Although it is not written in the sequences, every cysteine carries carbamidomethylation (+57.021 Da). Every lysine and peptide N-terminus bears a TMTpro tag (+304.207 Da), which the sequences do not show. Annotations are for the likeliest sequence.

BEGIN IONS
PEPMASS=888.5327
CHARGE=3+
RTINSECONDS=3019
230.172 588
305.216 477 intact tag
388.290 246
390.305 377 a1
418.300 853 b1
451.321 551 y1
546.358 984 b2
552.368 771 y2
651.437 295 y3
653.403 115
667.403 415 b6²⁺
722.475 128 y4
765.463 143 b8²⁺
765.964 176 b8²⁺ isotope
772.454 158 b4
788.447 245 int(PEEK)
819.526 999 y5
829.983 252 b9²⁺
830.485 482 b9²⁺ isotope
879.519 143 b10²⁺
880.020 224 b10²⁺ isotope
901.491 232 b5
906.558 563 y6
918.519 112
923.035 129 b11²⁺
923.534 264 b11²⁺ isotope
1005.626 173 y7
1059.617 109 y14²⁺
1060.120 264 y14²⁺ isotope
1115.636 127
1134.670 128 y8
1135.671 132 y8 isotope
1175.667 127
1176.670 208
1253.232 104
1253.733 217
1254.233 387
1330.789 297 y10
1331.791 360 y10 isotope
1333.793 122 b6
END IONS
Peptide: IQPEEKPVEVSPAVTK 99%
PTMs: only the fixed ones
Molecular formula: C102[13C]21H206N22[15N]6O35
Explained intensity: 82%
Backbone bonds with an ion: 13 of 15
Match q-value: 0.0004
Protein's organism: Homo sapiens
Precursor neutral mass: 2662.576 Da
Order not fixed by the main ion series: P3-E4, P7-V8

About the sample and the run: Sample: Homo sapiens. Experimental condition: material: cells. enzyme=trypsin. Fragmentation type: HCD.